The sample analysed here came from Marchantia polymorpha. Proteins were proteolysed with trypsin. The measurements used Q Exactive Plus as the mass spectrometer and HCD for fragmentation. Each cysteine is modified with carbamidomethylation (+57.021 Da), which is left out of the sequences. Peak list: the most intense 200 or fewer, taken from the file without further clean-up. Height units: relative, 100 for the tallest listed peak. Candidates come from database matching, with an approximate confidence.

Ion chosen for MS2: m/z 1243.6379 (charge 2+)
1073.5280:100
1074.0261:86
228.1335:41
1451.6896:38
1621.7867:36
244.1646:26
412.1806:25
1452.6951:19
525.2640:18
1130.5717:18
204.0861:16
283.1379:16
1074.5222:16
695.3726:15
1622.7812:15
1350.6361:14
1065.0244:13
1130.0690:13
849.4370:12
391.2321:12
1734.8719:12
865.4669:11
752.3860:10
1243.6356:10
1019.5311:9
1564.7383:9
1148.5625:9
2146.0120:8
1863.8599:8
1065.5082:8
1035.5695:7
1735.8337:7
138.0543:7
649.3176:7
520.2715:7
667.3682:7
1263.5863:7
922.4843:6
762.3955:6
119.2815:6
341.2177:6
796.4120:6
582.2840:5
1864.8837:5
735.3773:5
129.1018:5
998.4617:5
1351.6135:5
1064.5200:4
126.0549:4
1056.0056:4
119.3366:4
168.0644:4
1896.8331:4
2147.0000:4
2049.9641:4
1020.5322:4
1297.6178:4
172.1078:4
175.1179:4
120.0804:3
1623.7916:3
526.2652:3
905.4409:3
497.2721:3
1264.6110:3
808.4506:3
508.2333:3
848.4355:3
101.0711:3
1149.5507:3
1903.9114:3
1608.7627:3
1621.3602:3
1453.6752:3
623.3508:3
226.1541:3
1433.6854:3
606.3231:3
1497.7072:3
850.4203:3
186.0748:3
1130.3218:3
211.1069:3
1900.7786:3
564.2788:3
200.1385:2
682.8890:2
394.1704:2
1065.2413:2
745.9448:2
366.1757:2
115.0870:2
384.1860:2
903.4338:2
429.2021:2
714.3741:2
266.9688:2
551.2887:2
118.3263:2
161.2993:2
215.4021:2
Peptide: LNIPGQELGITSDEGLSLEEFPK, 99%
Elemental formula: C110H176N26O39
Mass error: +1.0 ppm
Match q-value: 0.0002
Observed mass: 2485.261 Da
Matched peaks: 101.0711 (Imm-Q), 120.0804 (Imm-F), 129.1018 (y1-H2O), 200.1385 (a2), 211.1069 (b2-NH3), 226.1541 (y2-H2O), 228.1335 (b2), 244.1646 (y2), 283.1379 (internal PGQ), 341.2177 (b3), 391.2321 (y3), 412.1806 (internal PGQE), 520.2715 (y4), 525.2640 (internal PGQEL), 526.2652 (internal PGQEL iso1), 582.2840 (internal PGQELG), 606.3231 (b6-NH3), 623.3508 (b6), 649.3176 (y5), 735.3773 (b7-NH3), 752.3860 (b7), 762.3955 (y6), 848.4355 (b8-NH3), 849.4370 (y7), 865.4669 (b8), 922.4843 (b9), 1019.5311 (y9), 1020.5322 (y9 iso1), 1035.5695 (b10), 1064.5200 (y20-H2O++), 1065.0244 (y20-NH3++), 1073.5280 (y20++), 1074.0261 (y20++ iso1), 1074.5222 (y20++ iso2), 1130.0690 (y21++), 1130.5717 (y21++ iso1), 1148.5625 (y10), 1243.6356 (p++), 1263.5863 (y11), 1350.6361 (y12), 1433.6854 (y13-H2O), 1451.6896 (y13), 1452.6951 (y13 iso1), 1564.7383 (y14), 1621.7867 (y15), 1622.7812 (y15 iso1), 1623.7916 (y15 iso2), 1734.8719 (y16), 2146.0120 (y20), 2147.0000 (y20 iso1)